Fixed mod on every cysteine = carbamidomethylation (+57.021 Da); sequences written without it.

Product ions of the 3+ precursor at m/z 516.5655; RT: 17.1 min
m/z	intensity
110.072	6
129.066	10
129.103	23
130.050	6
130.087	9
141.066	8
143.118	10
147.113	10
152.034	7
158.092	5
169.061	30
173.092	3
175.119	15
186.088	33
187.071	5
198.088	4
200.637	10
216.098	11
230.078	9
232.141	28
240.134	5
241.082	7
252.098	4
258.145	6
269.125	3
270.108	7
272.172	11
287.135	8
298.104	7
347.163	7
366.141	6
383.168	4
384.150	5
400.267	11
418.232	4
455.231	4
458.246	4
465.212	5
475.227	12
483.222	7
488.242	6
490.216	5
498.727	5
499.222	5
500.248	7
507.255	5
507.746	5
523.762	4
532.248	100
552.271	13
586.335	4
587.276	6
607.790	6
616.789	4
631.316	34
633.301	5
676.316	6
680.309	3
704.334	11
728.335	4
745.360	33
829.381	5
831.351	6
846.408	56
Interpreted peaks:
147.11	y1 +K
418.23	y4 +AAE
676.32	y6 +EE
488.24	y9 2+ +GNK
523.76	y10 2+ +A
552.27	y11 2+ +G
616.79	y12 2+ +E
187.07	b2 +EG
129.10	y1-H2O
130.09	y1-NH3
258.15	y2-H2O
607.79	y12-H2O 2+
169.06	b2-H2O
298.10	b3-H2O
Ranking: {"EGEEGAGNKEEAAEK": "99%"}
Modifications: none; Mass error: -0.0 ppm; Cleavages seen: 8 of 14; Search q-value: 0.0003; Observed mass: 1546.675 Da; Order taken from the database: E1-G2, G7-K9, A12-E14
Probable co-eluting peptide: RTAEEEDEADPKR, charge 3, m/z 515.91; its peaks: y1 175.12, y3 400.27, y5 586.34, b5 587.28, b7 831.35

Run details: organism=Mus musculus. Sample conditions: material: whole brain; genotype: microglia-specific Grb2 knockout (Cx3cr1-Cre Grb2 fl/fl); health: hydrocephalus. Enzymatic digestion was performed using trypsin. Measured on Q Exactive Plus (HCD).